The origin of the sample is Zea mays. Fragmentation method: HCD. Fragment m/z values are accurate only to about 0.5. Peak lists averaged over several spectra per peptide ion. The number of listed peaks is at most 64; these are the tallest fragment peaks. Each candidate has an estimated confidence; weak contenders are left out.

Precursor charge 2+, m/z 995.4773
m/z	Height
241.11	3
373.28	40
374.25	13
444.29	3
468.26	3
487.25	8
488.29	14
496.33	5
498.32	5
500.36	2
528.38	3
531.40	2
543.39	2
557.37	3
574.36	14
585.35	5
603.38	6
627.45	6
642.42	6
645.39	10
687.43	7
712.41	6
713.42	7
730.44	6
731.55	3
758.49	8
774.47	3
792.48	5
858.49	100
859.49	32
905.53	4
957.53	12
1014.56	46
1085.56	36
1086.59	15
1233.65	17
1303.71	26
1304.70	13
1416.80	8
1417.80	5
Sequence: MIEEALAFAGVPASDDPEK (0.99)
Theoretical neutral mass: 1988.9401 Da | Stretches of unproven order: M1-E3, E4-A5, P12-S14, P17-K19
Ion assignments:
373.28,y3
488.29,y4
603.38,y5
858.49,y8
957.53,y9
1014.56,y10
1085.56,y11
1303.71,y13
1416.80,y14
374.25,b3
574.36,b5
687.43,b6
758.49,b7
905.53,b8
585.35,y5-H2O
557.37,b5-NH3
730.44,a7
859.49,y8 isotope
1086.59,y11 isotope
1304.70,y13 isotope
1417.80,y14 isotope